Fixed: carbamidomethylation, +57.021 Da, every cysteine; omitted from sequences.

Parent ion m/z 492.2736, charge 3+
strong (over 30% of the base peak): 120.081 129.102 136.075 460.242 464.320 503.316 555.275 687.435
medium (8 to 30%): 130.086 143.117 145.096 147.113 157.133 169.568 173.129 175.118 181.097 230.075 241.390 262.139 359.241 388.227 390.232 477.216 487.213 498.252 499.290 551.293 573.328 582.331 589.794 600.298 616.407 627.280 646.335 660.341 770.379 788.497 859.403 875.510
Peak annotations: 129.102 -> y1-H2O+; 503.316 -> y4+; 687.435 -> y6+; 262.139 -> y2+; 616.407 -> y5+; 147.113 -> y1+; 487.213 -> b4+; 390.232 -> y3+; 600.298 -> b5+; 130.086 -> y1-NH3+; 859.403 -> b8+; 788.497 -> y7+; 875.510 -> y8+; 770.379 -> b7-H2O+
Putative IDs:
- KNDELSTAILKDK (0.99)
Formula: C63H111N17O23
Theoretical neutral mass: 1473.8039 Da
Mass error: -3.3 ppm
Intensity explained: 39%
Bond coverage: 9 of 12
Organism: Caenorhabditis elegans
Residues the ladder does not order: K1-E4

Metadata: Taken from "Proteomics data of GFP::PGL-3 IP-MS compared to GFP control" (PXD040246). Species: Caenorhabditis elegans. The sample: material: embryos; treatment: heat stress (26 °C); extract: GFP-Trap immunoprecipitation. The proteins underwent trypsin digestion. Fragmentation was carried out by HCD, with Orbitrap Exploris 480 as the instrument.